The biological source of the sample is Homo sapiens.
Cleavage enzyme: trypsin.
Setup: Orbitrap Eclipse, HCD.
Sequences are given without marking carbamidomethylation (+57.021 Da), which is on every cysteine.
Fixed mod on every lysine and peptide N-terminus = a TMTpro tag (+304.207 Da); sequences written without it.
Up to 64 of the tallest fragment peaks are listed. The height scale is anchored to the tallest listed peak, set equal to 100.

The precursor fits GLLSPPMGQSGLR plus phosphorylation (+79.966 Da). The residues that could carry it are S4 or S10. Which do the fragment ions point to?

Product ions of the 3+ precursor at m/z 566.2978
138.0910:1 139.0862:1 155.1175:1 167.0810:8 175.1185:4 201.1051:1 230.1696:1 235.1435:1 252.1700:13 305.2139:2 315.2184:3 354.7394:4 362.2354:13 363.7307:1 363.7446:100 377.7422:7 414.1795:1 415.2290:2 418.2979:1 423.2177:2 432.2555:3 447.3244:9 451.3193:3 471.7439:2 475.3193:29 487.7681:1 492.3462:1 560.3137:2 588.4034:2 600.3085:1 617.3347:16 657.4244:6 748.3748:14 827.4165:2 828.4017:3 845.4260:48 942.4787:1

Modification site S4, peptide GLLS[Phospho]PPMGQSGLR. The observation of y6 at 617.3347, y7 at 748.3748 and y8 at 845.4260 is consistent with S4 and inconsistent with S10.

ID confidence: 99%
Matched peaks:
  175.1185 y1
  432.2555 y4
  560.3137 y5
  617.3347 y6
  748.3748 y7
  845.4260 y8
  423.2177 y8++
  942.4787 y9
  471.7439 y9++
  362.2354 b1
  475.3193 b2
  588.4034 b3
  415.2290 y4-NH3
  600.3085 y6-NH3
  827.4165 y8-H2O
  828.4017 y8-NH3
  657.4244 b4-H3PO4
  447.3244 a2
  414.1795 internal-PMGQ
  305.2139 tag ion